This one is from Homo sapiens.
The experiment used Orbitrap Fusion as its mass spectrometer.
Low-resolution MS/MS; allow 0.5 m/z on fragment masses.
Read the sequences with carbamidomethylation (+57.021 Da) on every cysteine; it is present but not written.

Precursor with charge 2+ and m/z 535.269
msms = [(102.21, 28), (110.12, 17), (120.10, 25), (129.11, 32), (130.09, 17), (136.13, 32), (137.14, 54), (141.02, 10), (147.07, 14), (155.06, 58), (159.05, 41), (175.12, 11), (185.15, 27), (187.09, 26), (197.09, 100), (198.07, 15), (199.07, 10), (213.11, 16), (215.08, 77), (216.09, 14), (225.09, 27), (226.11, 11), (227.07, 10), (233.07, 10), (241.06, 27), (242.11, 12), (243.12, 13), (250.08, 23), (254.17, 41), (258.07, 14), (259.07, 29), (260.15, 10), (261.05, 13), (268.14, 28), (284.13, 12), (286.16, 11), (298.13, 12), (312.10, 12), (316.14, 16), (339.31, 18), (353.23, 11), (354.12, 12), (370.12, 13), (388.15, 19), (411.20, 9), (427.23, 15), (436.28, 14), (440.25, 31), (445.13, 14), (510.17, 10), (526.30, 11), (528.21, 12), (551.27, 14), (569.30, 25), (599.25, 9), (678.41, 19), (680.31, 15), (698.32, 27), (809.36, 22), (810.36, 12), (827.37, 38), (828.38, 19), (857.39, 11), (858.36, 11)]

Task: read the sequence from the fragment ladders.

Precursor (2+) at m/z 535.269: neutral mass 1068.523 Da.

y series, C-terminal residue first, counted from water plus a proton (19.018):
y ion 155.06: +136.04 = a gap, not read here
y ion 254.17: +99.11 = V
y ion 440.25: +186.08 = W
y ion 569.30: +129.05 = E
y ion 698.32: +129.02 = E
y ion 827.37: +129.05 = E
Between the last y ion and the whole peptide (MH+): 242.16 = maybe E + L/I, or K/Q + N; order not shown

Putting the steps together: [242.16 Da]EEEWV[136.04 Da]. This is not a full sequence.

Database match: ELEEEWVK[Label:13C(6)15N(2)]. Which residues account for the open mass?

242.16 Da is EL, whose residues add up to 242.127.
136.04 Da is K[Label:13C(6)15N(2)], whose residues add up to 136.109.
The peptide's calculated mass is 1068.522 Da.

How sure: high, 99%
Ions assigned: a2 215.08; y1 155.06; y1-H2O 137.14; Imm-W 159.05; y2 254.17; y6 827.37; y3 440.25; y5 698.32; b2-H2O 225.09; y4 569.30; y6-H2O 809.36; y6 M+1 828.38; y5-H2O 680.31; y4-H2O 551.27; b2 243.12; b3-H2O 354.12; precursor-H2O++ 526.30